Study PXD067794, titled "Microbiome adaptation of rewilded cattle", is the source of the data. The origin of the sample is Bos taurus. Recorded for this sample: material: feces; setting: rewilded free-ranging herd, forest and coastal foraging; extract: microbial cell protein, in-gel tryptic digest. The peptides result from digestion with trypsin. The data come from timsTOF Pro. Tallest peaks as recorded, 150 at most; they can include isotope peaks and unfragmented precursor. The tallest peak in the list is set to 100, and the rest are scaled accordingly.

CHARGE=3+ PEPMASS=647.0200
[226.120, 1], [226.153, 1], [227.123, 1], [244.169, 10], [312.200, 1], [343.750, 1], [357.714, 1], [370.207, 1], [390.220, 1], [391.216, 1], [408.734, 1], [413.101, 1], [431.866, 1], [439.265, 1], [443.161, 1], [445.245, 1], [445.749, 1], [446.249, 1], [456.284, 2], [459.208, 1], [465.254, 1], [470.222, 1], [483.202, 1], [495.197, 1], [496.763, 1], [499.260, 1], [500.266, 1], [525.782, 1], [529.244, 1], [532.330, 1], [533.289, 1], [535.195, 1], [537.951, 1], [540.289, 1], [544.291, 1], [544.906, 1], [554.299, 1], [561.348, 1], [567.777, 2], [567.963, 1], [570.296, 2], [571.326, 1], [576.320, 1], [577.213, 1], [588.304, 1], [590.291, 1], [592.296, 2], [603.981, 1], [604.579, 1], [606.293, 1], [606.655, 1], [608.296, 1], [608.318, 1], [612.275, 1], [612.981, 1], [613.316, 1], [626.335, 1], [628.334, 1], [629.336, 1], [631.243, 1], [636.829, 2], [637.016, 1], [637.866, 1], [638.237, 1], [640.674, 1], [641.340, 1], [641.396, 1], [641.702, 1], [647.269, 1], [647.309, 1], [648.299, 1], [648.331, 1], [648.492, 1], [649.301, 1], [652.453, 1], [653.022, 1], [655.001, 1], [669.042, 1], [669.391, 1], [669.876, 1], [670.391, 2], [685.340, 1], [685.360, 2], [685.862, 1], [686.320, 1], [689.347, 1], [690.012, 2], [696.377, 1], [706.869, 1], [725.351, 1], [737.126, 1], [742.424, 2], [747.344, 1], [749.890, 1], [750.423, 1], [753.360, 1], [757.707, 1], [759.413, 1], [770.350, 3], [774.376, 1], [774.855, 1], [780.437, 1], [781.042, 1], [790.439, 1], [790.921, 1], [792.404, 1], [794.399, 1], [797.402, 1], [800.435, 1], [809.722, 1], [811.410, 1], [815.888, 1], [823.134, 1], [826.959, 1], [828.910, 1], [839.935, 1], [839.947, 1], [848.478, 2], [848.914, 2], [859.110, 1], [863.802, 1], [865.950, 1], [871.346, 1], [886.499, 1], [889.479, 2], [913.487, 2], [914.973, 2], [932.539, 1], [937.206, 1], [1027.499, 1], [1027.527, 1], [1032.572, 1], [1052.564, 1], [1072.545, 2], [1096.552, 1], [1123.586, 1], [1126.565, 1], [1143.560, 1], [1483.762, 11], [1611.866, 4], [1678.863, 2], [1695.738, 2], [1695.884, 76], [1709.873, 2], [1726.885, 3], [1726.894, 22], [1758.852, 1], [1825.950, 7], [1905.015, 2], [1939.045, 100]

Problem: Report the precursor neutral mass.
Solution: Neutral mass = 3 × (m/z − 1.00728) = 1938.038 Da.

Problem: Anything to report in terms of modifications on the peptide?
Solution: No, nothing to report.

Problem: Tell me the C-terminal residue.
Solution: Lysine (K)

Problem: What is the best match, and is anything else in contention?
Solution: LVDKNVFSFFLNRDPK [0.99]

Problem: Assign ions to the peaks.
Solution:
mz,ion
226.15,y2-18
244.17,y2
408.73,b7^2
445.25,y7^2
456.28,b4
499.26,int LNRD
525.78,b9^2
529.24,int FSFF
641.34,precursor-17^3
641.40,a6
669.39,b6
685.36,y11^2
685.86,y11^2 isotope
742.42,y6
790.92,b13^2
839.94,b14-17^2
889.48,y7
913.49,y15^2
1123.59,y9
1483.76,y12
1611.87,y13
1678.86,b14-17
1695.88,b14
1709.87,y14-17
1726.89,y14
1825.95,y15
1939.05,precursor

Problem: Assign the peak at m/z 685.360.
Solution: The signal at m/z 685.360 corresponds to y11^2, namely the last 11 residues (VFSFFLNRDPK), charge 2+.

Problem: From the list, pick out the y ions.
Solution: y2, y6, y7, y9, y11, y12, y13, y14 and y15.

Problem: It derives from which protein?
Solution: Cathepsin D (CTSD, P80209), residues 201 to 216 (not unique: other genes encoding it, 1).